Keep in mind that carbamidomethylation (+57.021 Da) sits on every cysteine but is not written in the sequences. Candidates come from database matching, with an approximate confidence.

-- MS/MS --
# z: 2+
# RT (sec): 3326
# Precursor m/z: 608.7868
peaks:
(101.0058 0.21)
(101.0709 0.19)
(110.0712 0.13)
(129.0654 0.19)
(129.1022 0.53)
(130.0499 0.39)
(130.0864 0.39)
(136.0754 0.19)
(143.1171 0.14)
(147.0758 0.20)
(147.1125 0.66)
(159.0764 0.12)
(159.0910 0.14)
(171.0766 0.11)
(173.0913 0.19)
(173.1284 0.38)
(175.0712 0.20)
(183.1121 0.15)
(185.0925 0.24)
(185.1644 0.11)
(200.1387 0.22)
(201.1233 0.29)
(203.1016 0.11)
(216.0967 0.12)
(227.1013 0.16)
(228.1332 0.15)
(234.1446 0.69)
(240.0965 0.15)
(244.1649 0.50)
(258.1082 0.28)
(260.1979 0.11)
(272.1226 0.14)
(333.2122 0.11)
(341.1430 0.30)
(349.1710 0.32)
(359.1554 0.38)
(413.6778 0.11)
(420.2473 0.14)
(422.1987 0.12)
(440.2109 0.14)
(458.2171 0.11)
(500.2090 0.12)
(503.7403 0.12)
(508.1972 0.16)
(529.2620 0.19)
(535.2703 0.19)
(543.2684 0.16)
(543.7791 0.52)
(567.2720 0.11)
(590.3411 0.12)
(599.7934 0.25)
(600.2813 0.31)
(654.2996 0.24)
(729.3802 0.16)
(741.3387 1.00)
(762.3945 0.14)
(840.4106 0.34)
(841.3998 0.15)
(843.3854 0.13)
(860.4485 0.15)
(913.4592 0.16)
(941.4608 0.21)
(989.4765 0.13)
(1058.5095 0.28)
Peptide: SSTTVSSFAN(deam)SK
Est. probability: 99%
Could also be: none close
Modified residues: deamidation on N10 | Elemental formula: C50H81N13O22 | Calculated monoisotopic mass: 1215.5619 Da | Matched intensity: 36% | Bonds covered: 8 of 11 | From protein: Cullin-4B (CUL4B, Q13620) | Species: Homo sapiens
Peak identities:
- y1-18, 129.10
- y1-17, 130.09
- a2, 147.08
- y1, 147.11
- b2, 175.07
- y2, 234.14
- b3-18, 258.11
- y3, 349.17
- b4-18, 359.16
- y5, 567.27
- y7, 741.34
- y8, 840.41
- y9, 941.46

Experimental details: The sample is from Homo sapiens. The sample: material: colorectal tissue, microdissected cells (FFPE); clinical group: adenoma. Proteolytic enzyme: trypsin. Peptide fragmentation: HCD.